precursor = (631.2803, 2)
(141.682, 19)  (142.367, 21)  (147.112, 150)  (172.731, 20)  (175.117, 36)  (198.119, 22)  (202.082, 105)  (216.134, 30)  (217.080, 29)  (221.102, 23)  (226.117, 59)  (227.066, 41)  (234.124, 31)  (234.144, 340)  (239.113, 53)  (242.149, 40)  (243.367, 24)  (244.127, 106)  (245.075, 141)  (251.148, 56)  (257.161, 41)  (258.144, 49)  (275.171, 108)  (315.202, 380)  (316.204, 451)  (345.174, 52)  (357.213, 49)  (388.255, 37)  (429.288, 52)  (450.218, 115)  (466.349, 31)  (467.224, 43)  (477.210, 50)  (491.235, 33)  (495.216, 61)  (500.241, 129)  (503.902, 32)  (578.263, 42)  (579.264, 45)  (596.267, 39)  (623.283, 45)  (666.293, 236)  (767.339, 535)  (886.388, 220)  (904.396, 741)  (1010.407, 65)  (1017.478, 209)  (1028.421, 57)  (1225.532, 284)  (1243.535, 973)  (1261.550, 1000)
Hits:
- EDIHTSESESK - almost certain
Monoisotopic mass: 1260.5470 Da
Matched intensity: 60%
Protein match: Rho GTPase-activating protein 29 (ARHGAP29, Q52LW3)
Species: Homo sapiens
Order not fixed by the main ion series: E1-D2, S8-E9
Fragment matches:
147.112 y_1
216.134 y_2-H2O
217.080 a_2
221.102 internal HT-H2O
227.066 b_2-H2O
234.144 y_2
239.113 internal HT
245.075 b_2
251.148 internal IH
345.174 y_3-H2O
450.218 y_4
467.224 a_4
477.210 b_4-H2O
495.216 b_4
500.241 y_9-H2O++
578.263 b_5-H2O
579.264 y_5
596.267 b_5
666.293 y_6
767.339 y_7
886.388 y_8-H2O
904.396 y_8
1010.407 b_9-H2O
1017.478 y_9
1028.421 b_9
1261.550 precursor

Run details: This sample is of Homo sapiens origin. Sample conditions: strain: HCT116; material: cells; treatment: doxorubicin and biotin; dose: doxorubicin 1 µM; biotin 50 µM; time: 24 h; medium: McCoy's 5A with dialyzed FBS; extract: streptavidin enrichment of biotinylated proteins. The protein sample was treated with trypsin for digestion. Mass spectrometer: Q Exactive. Where isotope peaks gave a fragment's charge, it was converted to its singly charged m/z.